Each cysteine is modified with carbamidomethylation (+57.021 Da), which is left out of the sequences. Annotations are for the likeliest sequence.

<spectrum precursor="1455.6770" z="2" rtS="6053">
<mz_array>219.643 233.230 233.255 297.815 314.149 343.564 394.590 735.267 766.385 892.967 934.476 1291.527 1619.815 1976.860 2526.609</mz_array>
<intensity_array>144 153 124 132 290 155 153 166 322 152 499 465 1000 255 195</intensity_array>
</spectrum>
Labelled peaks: 766.385 [y_6]; 934.476 [y_8]; 1619.815 [y_14]; 314.149 [b_3]; 1291.527 [b_11]; 1976.860 [b_17]; 735.267 [int PFDMED]
Suggested sequence: NAQPFDMEDKDPQGFQKPAPEVYMK (confidence 0.60); else something unlisted (confidence 0.40)
Observed mass: 2909.339 Da

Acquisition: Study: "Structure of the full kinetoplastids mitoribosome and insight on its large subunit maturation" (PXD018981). The study covers Leishmania tarentolae and Trypanosoma cruzi cruzi. Digestion was done with trypsin. Precursors were fragmented using HCD; instrument: Q Exactive.